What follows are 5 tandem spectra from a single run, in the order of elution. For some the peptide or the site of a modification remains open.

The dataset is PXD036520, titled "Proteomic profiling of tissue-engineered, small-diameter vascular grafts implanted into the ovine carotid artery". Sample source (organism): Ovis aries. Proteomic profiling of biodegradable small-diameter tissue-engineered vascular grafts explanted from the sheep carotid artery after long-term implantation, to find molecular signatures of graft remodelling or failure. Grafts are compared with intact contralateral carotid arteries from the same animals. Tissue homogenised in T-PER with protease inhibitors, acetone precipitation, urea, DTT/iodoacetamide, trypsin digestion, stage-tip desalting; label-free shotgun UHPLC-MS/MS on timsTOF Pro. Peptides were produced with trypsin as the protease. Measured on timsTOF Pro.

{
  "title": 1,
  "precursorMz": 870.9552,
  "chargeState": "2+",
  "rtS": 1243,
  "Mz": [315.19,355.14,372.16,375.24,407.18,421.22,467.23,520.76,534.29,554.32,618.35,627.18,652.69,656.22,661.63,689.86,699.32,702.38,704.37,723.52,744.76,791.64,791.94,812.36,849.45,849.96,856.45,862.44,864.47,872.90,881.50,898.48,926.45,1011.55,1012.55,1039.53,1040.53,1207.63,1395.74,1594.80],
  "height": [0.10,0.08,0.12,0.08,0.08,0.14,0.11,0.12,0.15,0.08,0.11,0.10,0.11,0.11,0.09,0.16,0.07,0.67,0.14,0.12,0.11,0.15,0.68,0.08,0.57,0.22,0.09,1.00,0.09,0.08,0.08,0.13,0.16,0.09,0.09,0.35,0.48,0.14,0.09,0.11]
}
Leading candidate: [Carbamyl]-DGRGAAQNIIPASTGAAK
ID confidence: outside chance, 35%
Measured neutral mass: 1739.896 Da
Matched peaks:
862.44	parent-17^2
791.94	y17^2
702.38	y8
1039.53	b10
926.45	b9
534.29	y6
1207.63	b12
372.16	b3
1594.80	b17
355.14	b3-17
699.32	b7

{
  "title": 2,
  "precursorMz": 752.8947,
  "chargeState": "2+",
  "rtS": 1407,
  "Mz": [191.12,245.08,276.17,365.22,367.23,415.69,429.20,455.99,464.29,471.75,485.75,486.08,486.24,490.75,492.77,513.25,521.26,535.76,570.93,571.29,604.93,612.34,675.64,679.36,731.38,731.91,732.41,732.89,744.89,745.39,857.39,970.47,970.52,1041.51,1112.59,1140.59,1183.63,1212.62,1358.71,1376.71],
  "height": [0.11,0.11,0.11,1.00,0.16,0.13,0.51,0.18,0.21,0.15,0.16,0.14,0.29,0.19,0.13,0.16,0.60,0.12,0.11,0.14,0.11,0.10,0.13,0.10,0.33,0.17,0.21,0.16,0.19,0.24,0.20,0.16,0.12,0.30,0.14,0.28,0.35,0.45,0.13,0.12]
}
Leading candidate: no confident match
Measured neutral mass: 1503.775 Da

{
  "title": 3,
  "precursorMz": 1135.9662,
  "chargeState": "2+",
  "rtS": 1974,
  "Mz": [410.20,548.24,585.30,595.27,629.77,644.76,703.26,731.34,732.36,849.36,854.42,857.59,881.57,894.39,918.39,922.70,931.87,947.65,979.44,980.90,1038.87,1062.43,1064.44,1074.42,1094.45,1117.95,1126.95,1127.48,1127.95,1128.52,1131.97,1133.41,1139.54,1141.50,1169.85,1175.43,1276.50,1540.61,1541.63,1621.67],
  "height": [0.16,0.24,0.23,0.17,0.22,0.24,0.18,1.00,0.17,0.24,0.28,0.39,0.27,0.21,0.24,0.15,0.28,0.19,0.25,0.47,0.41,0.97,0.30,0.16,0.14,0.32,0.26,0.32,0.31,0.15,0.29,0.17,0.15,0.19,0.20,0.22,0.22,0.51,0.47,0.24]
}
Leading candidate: C[Pyro-carbamidomethyl]LTTDEYDGHTTYPSHVYE
ID confidence: probable, 85%
Measured neutral mass: 2269.918 Da
Matched peaks:
731.34	y6
1062.43	b18^2
1540.61	b13
980.90	b17^2
1064.44	y18^2
1126.95	parent-18^2
849.36	y14^2
1276.50	b11
1175.43	b10
894.39	y7
703.26	b6
410.20	y3

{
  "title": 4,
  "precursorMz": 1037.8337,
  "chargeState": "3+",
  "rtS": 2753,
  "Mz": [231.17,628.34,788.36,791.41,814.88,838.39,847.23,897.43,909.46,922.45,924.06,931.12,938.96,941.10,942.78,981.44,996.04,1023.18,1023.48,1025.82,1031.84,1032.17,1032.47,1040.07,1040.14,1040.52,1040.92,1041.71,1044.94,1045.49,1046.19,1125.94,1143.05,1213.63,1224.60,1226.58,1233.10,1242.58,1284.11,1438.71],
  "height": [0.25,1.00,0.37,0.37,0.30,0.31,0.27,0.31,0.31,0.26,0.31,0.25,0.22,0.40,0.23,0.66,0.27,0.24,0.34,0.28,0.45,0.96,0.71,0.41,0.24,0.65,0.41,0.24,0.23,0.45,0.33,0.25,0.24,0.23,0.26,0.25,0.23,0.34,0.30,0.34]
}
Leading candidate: C[Carbamidomethyl]DIDIRKDLYAN[Ammonia-loss]NVLSGGTTMYPGIADR
ID confidence: outside chance, 20%
Also possible: C[Carbamidomethyl]DIDIRKDLYANN[Ammonia-loss]VLSGGTTMYPGIADR (outside chance, 20%)
Measured neutral mass: 3110.479 Da
Matched peaks, assuming the first:
628.34	y6
1032.17	parent-17^3
1031.84	parent-18^3
791.41	y7
1242.58	b22^2
1023.48	y9
1438.71	y14
922.45	y8

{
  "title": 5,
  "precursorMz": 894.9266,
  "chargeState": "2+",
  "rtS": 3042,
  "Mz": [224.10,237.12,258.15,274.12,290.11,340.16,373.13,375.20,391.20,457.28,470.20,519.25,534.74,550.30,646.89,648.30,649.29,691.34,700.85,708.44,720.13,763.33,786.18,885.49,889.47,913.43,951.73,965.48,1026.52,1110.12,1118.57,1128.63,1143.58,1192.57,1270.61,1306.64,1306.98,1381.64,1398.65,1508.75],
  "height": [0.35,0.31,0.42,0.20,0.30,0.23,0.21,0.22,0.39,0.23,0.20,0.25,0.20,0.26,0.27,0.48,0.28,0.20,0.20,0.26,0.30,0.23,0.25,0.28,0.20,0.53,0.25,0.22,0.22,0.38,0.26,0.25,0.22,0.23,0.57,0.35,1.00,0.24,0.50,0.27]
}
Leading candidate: [Carbamyl]-TFVQEDIYAEFVER
ID confidence: uncertain, 40%
Measured neutral mass: 1787.839 Da
Matched peaks:
1270.61	y10
913.43	y7
1398.65	y11
648.30	b5
391.20	b3
550.30	y4
519.25	b4
1381.64	y11-17
763.33	b6
375.20	int. FVQ
1026.52	y8
373.13	int. QED
274.12	b2-18